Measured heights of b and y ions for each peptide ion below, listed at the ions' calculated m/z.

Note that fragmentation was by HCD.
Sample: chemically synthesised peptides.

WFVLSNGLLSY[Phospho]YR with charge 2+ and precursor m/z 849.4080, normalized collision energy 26
175.1190	7	y1
334.1550	85	b2
433.2234	57	b3
546.3075	5	b4
581.2119	8	y3
668.2440	40	y4
682.8341	16	y11++
781.3280	35	y5
894.4121	6	y6
951.4335	34	y7
1065.4764	41	y8
1152.5085	100	y9
1265.5925	79	y10
1364.6610	49	y11

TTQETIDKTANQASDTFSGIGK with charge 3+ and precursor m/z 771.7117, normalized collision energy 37
147.1128	19	y1
203.1026	30	b2
204.1343	100	y2
317.2183	20	y3
331.1612	7	b3
374.2398	50	y4
460.2038	10	b4
461.2718	61	y5
561.2515	6	b5
608.3402	25	y6
674.3356	3	b6
709.3879	39	y7
745.3601	3	b14++
762.8863	4	y15++
820.3997	6	y16++
824.4149	23	y8
911.4469	55	y9
927.4656	4	y18++
982.4840	43	y10
1018.5051	3	b9
1089.5422	4	b10
1110.5426	7	y11
1203.5852	3	b11
1224.5854	11	y12
1295.6227	9	y13
1396.6703	10	y14

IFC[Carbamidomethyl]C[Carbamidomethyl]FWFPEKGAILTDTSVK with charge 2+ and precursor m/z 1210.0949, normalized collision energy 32
147.1128	11	y1
246.1812	10	y2
261.1598	11	b2
333.2133	8	y3
421.1904	20	b3
434.2609	26	y4
581.2211	8	b4
650.3356	13	y6
728.2895	13	b5
763.4196	24	y7
914.3688	24	b6
1000.0033	10	y17++
1004.5623	24	y10
1061.4371	20	b7
1080.0187	14	y18++
1132.6572	10	y11
1153.5529	27	y19++
1358.7526	100	y13
1505.8210	43	y14
1691.9003	11	y15

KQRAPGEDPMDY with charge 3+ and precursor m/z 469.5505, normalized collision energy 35
182.0812	100	y1
257.1608	3	b2
297.1081	35	y2
384.2116	16	b7++
413.2619	3	b3
441.7250	70	b8++
484.2990	5	b4
490.2514	47	b9++
555.7717	13	b10++
613.2852	16	b11++
638.3733	1	b6
767.4158	7	b7
882.4428	22	b8

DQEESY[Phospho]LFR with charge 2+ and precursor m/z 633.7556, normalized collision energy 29
175.1190	20	y1
244.0928	79	b2
322.1874	21	y2
373.1354	24	b3
383.1702	9	y5++
435.2714	20	y3
502.1780	5	b4
576.2421	2	y8++
678.3011	23	y4
765.3331	88	y5
894.3757	46	y6
1023.4183	100	y7

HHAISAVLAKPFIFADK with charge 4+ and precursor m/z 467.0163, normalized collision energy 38
138.0662	3	b2++
147.1128	22	y1
230.1268	1	b4++
262.1397	29	y2
273.6428	12	b5++
275.1251	100	b2
309.1613	4	b6++
333.1768	25	y3
346.1622	44	b3
419.2289	10	y7++
459.2463	17	b4
480.2453	49	y4
483.2764	7	y8++
546.2783	13	b5
575.3370	3	y10++
593.3293	18	y5
617.3154	23	b6
716.3839	8	b7
740.3978	12	y6
837.4505	66	y7
965.5455	6	y8
1036.5826	6	y9
1149.6666	2	y10

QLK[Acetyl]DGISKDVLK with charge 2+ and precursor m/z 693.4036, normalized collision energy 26
147.1128	72	y1
242.1499	47	b2
260.1969	41	y2
359.2653	25	y3
412.2554	26	b3
514.2745	8	b9++
527.2824	10	b4
572.8323	74	y10++
620.3508	8	b11++
629.3743	31	y11++
689.4192	56	y6
697.3879	9	b6
859.5247	83	y8
974.5517	100	y9
1027.5419	12	b9
1126.6102	14	b10
1144.6572	98	y10
1239.6943	28	b11

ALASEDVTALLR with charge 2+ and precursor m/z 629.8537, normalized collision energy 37
175.1190	23	y1
185.1284	100	b2
256.1656	14	b3
288.2030	9	y2
343.1976	3	b4
401.2871	9	y3
472.3242	14	y4
573.3719	38	y5
672.4403	34	y6
787.4672	31	y7
916.5098	17	y8
1003.5419	36	y9
1074.5790	41	y10

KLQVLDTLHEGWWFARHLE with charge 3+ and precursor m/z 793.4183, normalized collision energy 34
148.0604	64	y1
242.1863	46	b2
261.1445	25	y2
370.2449	32	b3
398.2034	54	y3
469.3133	21	b4
524.8111	29	b9++
554.3045	39	y4
582.3973	14	b5
589.3324	32	b10++
617.8431	29	b11++
625.3416	64	y5
734.3495	50	y11++
772.4100	96	y6
790.8915	11	y12++
798.4720	25	b7
841.4153	21	y13++
898.9288	11	y14++
911.5560	54	b8
955.4708	11	y15++
958.4894	100	y7
1005.0051	21	y16++
1144.5687	32	y8
1201.5901	100	y9
1330.6327	46	y10
1467.6917	11	y11

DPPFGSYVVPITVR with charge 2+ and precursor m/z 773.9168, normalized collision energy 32
175.1190	16	y1
213.0870	58	b2
274.1874	3	y2
310.1397	45	b3
375.2350	8	y3
457.2082	15	b4
488.3191	2	y4
514.2296	12	b5
585.3719	100	y5
601.2617	9	b6
667.8770	24	y12++
684.4403	49	y6
716.4034	90	y13++
764.3250	10	b7
783.5087	49	y7
863.3934	14	b8
946.5720	41	y8
962.4618	13	b9
1033.6040	34	y9
1090.6255	80	y10
1237.6940	33	y11
1334.7467	66	y12

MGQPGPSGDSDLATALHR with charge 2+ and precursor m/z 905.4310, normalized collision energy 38
175.1190	51	y1
189.0692	14	b2
312.1779	35	y2
317.1278	22	b3
425.2619	27	y3
492.2671	2	y9++
496.2990	30	y4
578.2913	4	y11++
597.3467	45	y5
621.8073	4	y12++
668.3839	63	y6
670.3337	48	y13++
698.8444	30	y14++
747.3708	80	y15++
781.4679	97	y7
896.4948	29	y8
983.5269	100	y9
1098.5538	31	y10
1155.5753	69	y11
1242.6073	52	y12
1339.6600	35	y13
1396.6815	39	y14
1493.7343	35	y15

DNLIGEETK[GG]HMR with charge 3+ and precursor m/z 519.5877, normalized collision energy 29
175.1190	7	y1
230.0771	44	b2
306.1594	6	y2
343.1612	14	b3
393.7056	3	y5++
443.2184	10	y3
456.2453	1	b4
458.2269	7	y6++
513.2667	1	b5
522.7482	10	y7++
551.2589	100	y8++
607.8010	55	y9++
626.3018	1	b10++
664.3430	18	y10++
685.3563	5	y4
721.3644	1	y11++
786.4039	7	y5
915.4465	7	y6
1044.4891	2	y7
1101.5106	8	y8

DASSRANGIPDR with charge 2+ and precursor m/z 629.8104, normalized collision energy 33
175.1190	52	y1
187.0713	4	b2
274.1034	2	b3
387.1987	20	y3
493.2623	2	y9++
500.2827	2	y4
517.2365	4	b5
536.7783	3	y10++
557.3042	8	y5
572.2969	100	y11++
588.2736	1	b6
671.3471	6	y6
742.3842	12	y7
759.3380	6	b8
872.4221	22	b9
969.4749	7	b10
1084.5018	38	b11